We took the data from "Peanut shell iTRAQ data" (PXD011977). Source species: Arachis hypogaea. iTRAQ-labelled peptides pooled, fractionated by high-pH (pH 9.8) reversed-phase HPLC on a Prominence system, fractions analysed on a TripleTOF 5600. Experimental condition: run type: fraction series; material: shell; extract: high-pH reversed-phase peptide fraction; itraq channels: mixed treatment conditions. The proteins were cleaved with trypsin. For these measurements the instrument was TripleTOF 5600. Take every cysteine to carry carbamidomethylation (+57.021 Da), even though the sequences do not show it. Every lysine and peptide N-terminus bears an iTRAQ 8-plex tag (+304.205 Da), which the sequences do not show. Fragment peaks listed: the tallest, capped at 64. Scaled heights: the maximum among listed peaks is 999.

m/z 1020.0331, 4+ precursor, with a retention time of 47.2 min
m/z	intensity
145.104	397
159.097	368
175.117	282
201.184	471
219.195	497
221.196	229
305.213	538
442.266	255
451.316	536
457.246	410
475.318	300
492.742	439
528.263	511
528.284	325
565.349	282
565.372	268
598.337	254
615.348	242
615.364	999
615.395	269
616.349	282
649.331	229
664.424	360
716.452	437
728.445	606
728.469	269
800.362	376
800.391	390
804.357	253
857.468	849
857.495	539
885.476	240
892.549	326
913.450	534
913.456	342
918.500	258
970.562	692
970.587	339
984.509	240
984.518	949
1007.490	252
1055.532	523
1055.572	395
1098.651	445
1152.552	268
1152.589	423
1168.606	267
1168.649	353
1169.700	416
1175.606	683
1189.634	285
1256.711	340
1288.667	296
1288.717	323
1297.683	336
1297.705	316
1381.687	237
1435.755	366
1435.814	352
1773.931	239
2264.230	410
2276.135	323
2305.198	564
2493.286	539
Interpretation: HNDELAALETWDN(+0.98)GKPYEQSAQIEIPMLVR
Reliability: 0.95
Calculated mass: 4076.0775 Da
Precursor error: +6.3 ppm
Explained intensity: 38%
Bond coverage: 17 of 29
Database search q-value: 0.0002
Stretches of unproven order: N2-E4, T10-W11, N13-K15, P16-Q19, S20-A21, P26-V29
Marked peaks: {"y(1)": 175.117, "intact tag": 305.213, "b(1)": 442.266, "b(5)^2": 457.246, "b(7)^2": 528.284, "y(5)-NH3": 598.337, "y(5)": 615.364, "b(9)^2": 649.331, "y(6)": 728.445, "b(4)": 800.391, "y(7)": 857.495, "a(5)": 885.476, "b(5)": 913.456, "y(8)": 970.587, "b(6)": 984.509, "b(7)": 1055.532, "y(9)": 1098.651, "b(15)^2": 1152.589, "b(8)": 1168.606, "y(18)^2": 1189.634, "y(11)": 1256.711, "b(9)": 1297.683, "b(10)-NH3": 1381.687, "y(15)": 1773.931, "y(19)": 2493.286}